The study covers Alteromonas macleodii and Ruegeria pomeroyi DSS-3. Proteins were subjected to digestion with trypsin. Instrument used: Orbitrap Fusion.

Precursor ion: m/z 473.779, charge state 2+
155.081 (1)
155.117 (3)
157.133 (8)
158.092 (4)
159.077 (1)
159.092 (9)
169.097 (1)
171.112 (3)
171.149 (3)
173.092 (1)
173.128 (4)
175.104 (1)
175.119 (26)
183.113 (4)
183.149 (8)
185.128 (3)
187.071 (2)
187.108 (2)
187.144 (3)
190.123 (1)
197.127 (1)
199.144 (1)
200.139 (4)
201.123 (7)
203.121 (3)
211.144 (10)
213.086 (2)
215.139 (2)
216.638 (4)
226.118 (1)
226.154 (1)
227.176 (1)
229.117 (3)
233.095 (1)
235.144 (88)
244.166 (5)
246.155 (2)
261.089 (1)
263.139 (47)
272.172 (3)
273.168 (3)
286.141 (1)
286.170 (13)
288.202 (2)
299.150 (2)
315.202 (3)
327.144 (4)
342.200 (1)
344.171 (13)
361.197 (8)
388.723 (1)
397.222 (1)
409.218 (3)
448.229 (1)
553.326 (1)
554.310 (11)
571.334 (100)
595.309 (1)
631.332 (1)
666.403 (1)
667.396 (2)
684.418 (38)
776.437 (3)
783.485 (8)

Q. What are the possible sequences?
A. YVIPIWR
Chance of being right: 0.99
Could also be: none close

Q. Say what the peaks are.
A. y1 = 175.119, y2 = 361.197, y4 = 571.334, y4²⁺ = 286.170, y5 = 684.418, y6 = 783.485, b2 = 263.139, y1-NH3 = 158.092, y2-NH3 = 344.171, y4-H2O = 553.326, y4-NH3 = 554.310, y5-NH3 = 667.396, a2 = 235.144, int(IP-CO) = 183.149, int(IP) = 211.144, int(PIW) = 397.222, Imm-W = 159.092

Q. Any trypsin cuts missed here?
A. None present.

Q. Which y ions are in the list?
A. y1, y2, y4, y5 and y6.